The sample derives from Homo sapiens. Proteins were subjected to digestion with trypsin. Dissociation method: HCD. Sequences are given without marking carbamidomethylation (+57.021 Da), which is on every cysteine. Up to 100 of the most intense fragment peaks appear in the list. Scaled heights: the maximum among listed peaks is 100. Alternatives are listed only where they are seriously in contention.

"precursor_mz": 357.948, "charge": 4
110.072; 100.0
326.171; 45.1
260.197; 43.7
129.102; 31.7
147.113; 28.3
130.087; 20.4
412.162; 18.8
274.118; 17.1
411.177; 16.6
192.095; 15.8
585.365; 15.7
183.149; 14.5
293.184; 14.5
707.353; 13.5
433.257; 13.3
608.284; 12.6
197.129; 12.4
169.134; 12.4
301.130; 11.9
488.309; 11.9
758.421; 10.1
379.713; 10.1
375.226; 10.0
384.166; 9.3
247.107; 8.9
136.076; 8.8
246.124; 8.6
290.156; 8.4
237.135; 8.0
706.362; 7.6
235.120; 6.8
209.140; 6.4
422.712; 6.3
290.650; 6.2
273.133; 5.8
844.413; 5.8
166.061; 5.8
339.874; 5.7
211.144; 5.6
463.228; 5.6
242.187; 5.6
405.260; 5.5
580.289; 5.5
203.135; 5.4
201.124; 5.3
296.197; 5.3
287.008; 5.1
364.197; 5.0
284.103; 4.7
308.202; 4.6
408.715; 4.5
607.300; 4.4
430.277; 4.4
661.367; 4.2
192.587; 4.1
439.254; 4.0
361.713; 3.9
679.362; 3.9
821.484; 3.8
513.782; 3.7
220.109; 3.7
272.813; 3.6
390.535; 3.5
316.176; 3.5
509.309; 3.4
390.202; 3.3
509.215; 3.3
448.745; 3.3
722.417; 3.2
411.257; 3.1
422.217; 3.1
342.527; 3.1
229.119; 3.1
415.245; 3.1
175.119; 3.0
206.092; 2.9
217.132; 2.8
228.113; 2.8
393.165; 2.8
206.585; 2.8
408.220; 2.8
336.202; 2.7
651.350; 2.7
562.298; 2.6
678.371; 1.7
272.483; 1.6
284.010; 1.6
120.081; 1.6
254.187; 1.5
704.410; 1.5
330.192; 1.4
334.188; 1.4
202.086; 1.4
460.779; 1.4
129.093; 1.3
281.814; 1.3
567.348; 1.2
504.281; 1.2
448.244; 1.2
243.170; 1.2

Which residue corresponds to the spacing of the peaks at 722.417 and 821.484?
With a residue mass of 99.068, valine (V) matches the gap of 99.067.

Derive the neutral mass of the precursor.
A neutral mass of 1427.763 Da follows from (m/z − 1.00728) × 4.

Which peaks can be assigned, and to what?
| m/z | ion |
|---|---|
| 110.07 | imm H |
| 129.10 | y1-H2O+ |
| 130.09 | y1-NH3+ |
| 136.08 | imm Y |
| 147.11 | y1+ |
| 169.13 | PV-CO internal |
| 183.15 | PL-CO internal |
| 197.13 | PV internal |
| 201.12 | LD-CO internal |
| 206.59 | b3++ |
| 209.14 | VH-CO internal |
| 211.14 | PL internal |
| 229.12 | LD internal |
| 235.12 | HP internal |
| 237.14 | VH internal |
| 242.19 | y2-H2O+ |
| 243.17 | y2-NH3+ |
| 247.11 | a2+ |
| 260.20 | y2+ |
| 273.13 | YH-CO internal |
| 293.18 | y5++ |
| 296.20 | PVV internal |
| 301.13 | YH internal |
| 326.17 | PLD internal |
| 334.19 | HPV internal |
| 336.20 | VVH internal |
| 339.87 | y9+++ |
| 361.71 | y6++ |
| 375.23 | y3+ |
| 384.17 | a3+ |
| 390.54 | b10+++ |
| 412.16 | b3+ |
| 422.71 | b7++ |
| 433.26 | HPVV internal |
| 439.25 | PLDL internal |
| 460.78 | y8++ |
| 463.23 | HPLD internal |
| 488.31 | y4+ |
| 509.22 | b4+ |
| 509.31 | y9++ |
| 567.35 | y5-H2O+ |
| 580.29 | a5+ |
| 585.37 | y5+ |
| 608.28 | b5+ |
| 679.36 | a6+ |
| 704.41 | y6-H2O+ |
| 707.35 | b6+ |
| 722.42 | y6+ |
| 821.48 | y7+ |
| 844.41 | b7+ |

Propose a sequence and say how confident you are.
(pyro)-QYHPVVHPLDLK (high, 99%)

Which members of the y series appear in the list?
y1, y2, y3, y4, y5, y6, y7, y8 and y9.

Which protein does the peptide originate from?
Kinetochore-associated protein NSL1 homolog (NSL1, Q96IY1), residues 150 to 161.